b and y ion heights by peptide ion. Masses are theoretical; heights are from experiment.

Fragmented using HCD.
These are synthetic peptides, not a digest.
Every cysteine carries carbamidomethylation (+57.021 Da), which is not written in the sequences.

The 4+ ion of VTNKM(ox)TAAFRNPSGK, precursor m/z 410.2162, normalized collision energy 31
147.113;552 y1
201.123;329 b2
204.134;670 y2
291.166;118 y3
388.219;368 y4
403.219;289 y7^2
438.738;999 y8^2
441.899;276 y12^3
474.257;815 y9^2
479.914;263 y13^3
502.262;289 y5
513.596;579 y14^3
524.780;736 y10^2
590.297;118 b5
598.298;776 y11^2
658.363;197 y6
662.346;473 y12^2
674.346;79 b12^2
719.367;92 y13^2
805.432;394 y7
876.469;342 y8
947.506;302 y9
1048.553;289 y10

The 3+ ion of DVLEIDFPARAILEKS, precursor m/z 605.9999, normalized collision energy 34
106.050;23 y1
215.103;999 b2
234.145;349 y2
328.187;232 b3
363.187;116 y3
457.229;139 b4
476.271;93 y4
492.795;186 y9^2
566.330;441 y10^2
623.843;325 y11^2
680.385;581 y12^2
744.906;488 y13^2
801.448;488 y14^2
984.584;186 y9
1131.652;46 y10
1246.679;46 y11

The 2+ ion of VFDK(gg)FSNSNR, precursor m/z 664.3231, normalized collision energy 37
175.119;310 y1
247.144;50 b2
289.162;60 y2
376.194;120 y3
490.237;140 y4
577.269;779 y5
724.337;999 y6
966.475;300 y7
1081.502;430 y8
1228.571;70 y9

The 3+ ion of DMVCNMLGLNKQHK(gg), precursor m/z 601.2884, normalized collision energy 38
247.075;859 b2
261.156;559 y1
346.143;130 b3
398.215;989 y2
469.762;120 y7^2
526.273;130 y3
648.846;110 y10^2
654.368;240 y4
728.861;140 y11^2
768.411;480 y5
778.395;90 y12^2
881.495;270 y6
938.517;999 y7
1051.601;460 y8
1182.641;90 y9